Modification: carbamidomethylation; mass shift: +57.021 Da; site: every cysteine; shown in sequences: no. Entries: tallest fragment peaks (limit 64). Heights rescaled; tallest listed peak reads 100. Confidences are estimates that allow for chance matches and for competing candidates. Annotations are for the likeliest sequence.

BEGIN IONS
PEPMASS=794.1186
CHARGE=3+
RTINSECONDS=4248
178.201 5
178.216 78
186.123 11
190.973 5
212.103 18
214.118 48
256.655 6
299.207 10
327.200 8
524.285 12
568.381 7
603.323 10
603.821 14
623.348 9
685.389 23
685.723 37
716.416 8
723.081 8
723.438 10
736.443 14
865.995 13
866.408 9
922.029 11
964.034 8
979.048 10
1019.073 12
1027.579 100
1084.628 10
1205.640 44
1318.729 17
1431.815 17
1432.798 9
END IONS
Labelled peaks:
623.35	y4
736.44	y5 +I
1027.58	y8 +PPP
685.39	y12++
1432.80	b13-H2O
Putative peptide: KKYHILVEGDGIPPPIK[+114.0429]SFK [very weak]; KKYHILVEGDGIPPPIKSFK[+114.0429] [very weak]
The site of the modification is ambiguous.

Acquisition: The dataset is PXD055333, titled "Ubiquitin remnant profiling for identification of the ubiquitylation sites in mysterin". Organism: Homo sapiens. Sample details: strain: HEK293T; material: cells; genotype: mysterin RING finger and RZ finger mutant (H4014N/H4509A) overexpression; extract: K-ε-GG ubiquitin remnant peptide enrichment. Proteolysis was carried out with trypsin. These are HCD spectra acquired on Orbitrap Fusion Lumos.